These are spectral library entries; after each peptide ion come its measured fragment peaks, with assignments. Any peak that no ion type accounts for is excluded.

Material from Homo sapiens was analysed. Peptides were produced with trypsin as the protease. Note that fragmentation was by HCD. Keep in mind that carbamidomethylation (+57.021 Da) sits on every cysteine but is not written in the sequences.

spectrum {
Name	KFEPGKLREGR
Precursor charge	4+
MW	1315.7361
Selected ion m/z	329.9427
mz,Intensity,Ion
102.055,23,imm. E
120.081,64,imm. F
175.119,18,y1
259.144,11,y4++
304.851,50,y8+++
315.689,31,y5++
325.685,31,parent-NH3++++
325.935,22,parent-NH3++++ isotope
379.735,17,y6++
388.186,11,b3-NH3
405.212,9,b3
408.246,50,y7++
456.772,100,y8++
}
Reliability: 99%

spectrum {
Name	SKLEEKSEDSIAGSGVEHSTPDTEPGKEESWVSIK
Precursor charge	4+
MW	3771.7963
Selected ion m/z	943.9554
mz,Intensity,Ion
129.102,79,y1-H2O
130.086,16,y1-NH3
147.113,38,y1
216.134,31,b2
283.176,21,internal PGK
329.217,13,b3
347.229,46,y3
446.299,14,y4
458.261,23,b4
553.299,14,y9++
587.305,18,b5
630.335,96,y11++
630.835,100,y11++ isotope
715.400,20,b6
719.412,16,y6
745.382,25,y13++
848.453,25,y7
913.451,22,b8-H2O
939.705,13,parent-NH3++++
939.961,22,parent-NH3++++ isotope
977.493,37,y8
1013.994,18,y18++
1014.497,28,y18++ isotope
1027.996,19,b20-NH3++
1036.500,18,b20++
1046.509,20,b9
1142.543,19,b22++
1162.622,24,y10
1186.567,14,y33+++
1220.087,17,y23-NH3++
1229.606,24,b11-NH3
1246.626,22,b11
1248.592,15,b24-H2O++
1257.573,11,b24++
1259.658,51,y11
1264.109,18,y24++
}
Reliability: 99%

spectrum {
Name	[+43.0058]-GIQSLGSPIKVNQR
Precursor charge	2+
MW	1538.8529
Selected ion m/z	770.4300
mz,Intensity,Ion
143.118,19,internal LG-CO
171.113,17,internal LG
175.119,43,y1
186.124,16,a2
198.088,24,internal QS-H2O
211.144,7,internal PI
214.119,52,b2
216.098,14,internal QS
242.150,15,internal IQ
342.179,22,b3
411.200,48,b4-H2O
417.220,8,y3
429.209,22,b4
516.289,19,y4
599.852,7,y11++
627.358,7,y5-NH3
644.382,24,y5
654.873,14,y12-H2O++
854.524,59,y7
941.540,20,y8
998.573,100,y9
1111.649,24,y10
1198.698,47,y11
}
Reliability: 90%

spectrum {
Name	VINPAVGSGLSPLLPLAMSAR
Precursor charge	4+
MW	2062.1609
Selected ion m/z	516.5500
mz,Intensity,Ion
175.121,6,y1
183.151,25,internal PL-CO
185.093,3,internal SP
185.167,15,a2
201.125,2,internal LS
211.146,22,internal PL
212.105,7,internal NP
213.162,15,b2
268.166,5,internal PAV
280.169,3,internal LSP-H2O
282.184,4,internal PLA
283.143,3,internal NPA
298.180,11,internal LSP
324.231,6,internal PLL
327.205,12,b3
333.191,10,y3
373.208,40,y7++
382.212,6,internal NPAV
411.262,2,internal LSPL
424.259,8,b4
464.233,20,y4
478.271,2,b5-NH3
495.296,11,b5
534.823,2,y10++
535.271,51,y5
594.363,9,b6
648.355,21,y6
745.410,100,y7
795.442,3,b9
858.497,9,y8
977.553,7,b11-H2O
995.562,3,b11
1068.637,9,y10
}
Reliability: 99%

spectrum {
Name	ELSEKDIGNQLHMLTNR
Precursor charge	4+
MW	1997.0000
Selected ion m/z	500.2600
mz,Intensity,Ion
110.072,30,imm. H
175.119,32,y1
189.086,13,internal SE-CO
199.071,14,internal SE-H2O
201.123,68,internal LS
215.139,44,a2
217.082,12,internal SE
225.123,15,b2-H2O
229.118,13,internal DI
243.134,7,b2
300.129,14,internal GNQ
312.154,13,b3-H2O
386.201,30,y6++
390.209,31,y3
442.740,7,y7++
460.204,23,internal SEKD
497.766,15,y8-H2O++
498.262,27,y8-NH3++
503.293,51,y4
513.940,16,y13+++
563.797,16,y9++
583.792,26,y10-NH3++
585.967,38,y15+++
592.304,68,y10++
634.333,89,y5
648.845,17,y11++
684.317,76,b6-H2O
706.362,25,y12++
771.390,100,y6
884.476,22,y7
}
Reliability: 90%